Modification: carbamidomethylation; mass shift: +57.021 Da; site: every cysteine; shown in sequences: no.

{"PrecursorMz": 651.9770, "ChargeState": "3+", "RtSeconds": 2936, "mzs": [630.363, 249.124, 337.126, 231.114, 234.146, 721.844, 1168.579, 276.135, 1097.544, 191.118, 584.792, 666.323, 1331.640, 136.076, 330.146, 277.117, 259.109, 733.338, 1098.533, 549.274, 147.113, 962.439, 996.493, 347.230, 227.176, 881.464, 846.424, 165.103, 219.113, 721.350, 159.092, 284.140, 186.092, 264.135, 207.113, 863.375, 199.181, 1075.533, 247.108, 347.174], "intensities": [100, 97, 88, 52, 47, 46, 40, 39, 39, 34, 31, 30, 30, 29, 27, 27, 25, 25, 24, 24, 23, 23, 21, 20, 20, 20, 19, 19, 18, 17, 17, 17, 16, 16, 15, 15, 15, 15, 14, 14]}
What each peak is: 147.11 (y(1) +K) | 234.15 (y(2) +S) | 347.23 (y(3) +L) | 630.36 (y(5) +PW) | 881.46 (y(7) +NH) | 996.49 (y(8) +D) | 1097.54 (y(9) +T) | 549.27 (y(9)^2+) | 1168.58 (y(10) +A) | 584.79 (y(10)^2+) | 1331.64 (y(11) +Y) | 666.32 (y(11)^2+) | 277.12 (b(2) +EF) | 721.35 (y(12)-18^2+) | 721.84 (y(12)-17^2+) | 259.11 (b(2)-18) | 330.15 (b(3)-18) | 249.12 (a(2)) | 191.12 (int. FA-28) | 219.11 (int. FA) | 276.14 (int. FQ) | 284.14 (int. PW) | 347.17 (int. AFQ) | 136.08 (Imm-Y) | 159.09 (Imm-W)
First choice: EFAFQYATDNHPWLSK, confident, 99%
PTMs: none | Calculated monoisotopic mass: 1952.9057 Da | Precursor error: +1.8 ppm | Intensity explained: 69% | Backbone bonds with an ion: 10 of 15 | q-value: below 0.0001 | Protein match: Calcineurin-like phosphoesterase domain-containing protein (FUG_LOCUS462804, A0A2H3FRP6) | Protein positions: 172-187 | Organism: Gibberella zeae | Stretches of unproven order: E1-F2, A3-Q5, N10-H11, P12-W13

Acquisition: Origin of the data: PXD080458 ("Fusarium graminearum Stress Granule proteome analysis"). Sampled organism(s): Fusarium graminearum. Peptides were generated by digestion with trypsin. Instrument | Q Exactive.